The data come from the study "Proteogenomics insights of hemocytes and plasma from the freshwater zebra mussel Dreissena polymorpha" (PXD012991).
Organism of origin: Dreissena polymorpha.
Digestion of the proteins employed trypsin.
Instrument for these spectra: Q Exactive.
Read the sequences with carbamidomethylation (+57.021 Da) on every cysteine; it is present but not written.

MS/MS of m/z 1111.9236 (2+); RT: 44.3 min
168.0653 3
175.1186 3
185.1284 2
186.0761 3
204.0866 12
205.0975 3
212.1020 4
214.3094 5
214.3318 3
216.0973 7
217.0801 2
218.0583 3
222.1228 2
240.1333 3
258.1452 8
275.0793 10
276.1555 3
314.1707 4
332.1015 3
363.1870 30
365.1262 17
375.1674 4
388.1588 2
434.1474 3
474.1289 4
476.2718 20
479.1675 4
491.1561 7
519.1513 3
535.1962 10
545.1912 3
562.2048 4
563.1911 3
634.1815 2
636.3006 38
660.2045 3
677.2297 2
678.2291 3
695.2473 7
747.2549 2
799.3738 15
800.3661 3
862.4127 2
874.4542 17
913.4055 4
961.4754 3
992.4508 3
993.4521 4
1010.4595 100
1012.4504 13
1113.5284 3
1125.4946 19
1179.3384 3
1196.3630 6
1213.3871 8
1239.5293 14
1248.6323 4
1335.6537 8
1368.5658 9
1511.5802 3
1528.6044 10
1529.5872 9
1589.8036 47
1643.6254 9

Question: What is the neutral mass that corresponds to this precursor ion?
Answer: Multiplying (m/z − 1.00728) by 2 gives a neutral mass of 2221.833 Da.

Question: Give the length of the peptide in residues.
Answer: A total of 18 residues.

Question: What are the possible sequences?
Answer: {"FGCNTDCENDPNYCLSEK": "99%"}

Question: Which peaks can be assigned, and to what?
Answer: 276.1555: y2; 363.1870: y3; 476.2718: y4; 636.3006: y5; 799.3738: y6; 913.4055: y7; 1010.4595: y8; 1125.4946: y9; 1239.5293: y10; 1368.5658: y11; 1528.6044: y12; 1643.6254: y13; 205.0975: b2; 365.1262: b3; 479.1675: b4; 695.2473: b6; 1213.3871: b10; 258.1452: y2-H2O; 992.4508: y8-H2O; 1511.5802: y12-NH3; 562.2048: b5-H2O; 563.1911: b5-NH3; 677.2297: b6-H2O; 1196.3630: b10-NH3; 212.1020: internal-PN; 216.0973: internal-NT; 217.0801: internal-TD; 218.0583: internal-GC; 275.0793: internal-CN; 332.1015: internal-GCN; 375.1674: internal-PNY; 491.1561: internal-CNTD; 519.1513: internal-DCEN; 535.1962: internal-PNYC; 993.4521: y8-H2O isotope

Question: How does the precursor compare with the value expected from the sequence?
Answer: Theoretical m/z 1111.9248; mass error -1.1 ppm.

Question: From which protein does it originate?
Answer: Alpha-galactosidase (DPMN_115465, A0A9D4QSY0), residues 42 to 59.

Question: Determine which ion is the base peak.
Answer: You are looking at y8 at m/z 1010.4595, which corresponds to the last 8 residues (PNYCLSEK), charge 1+.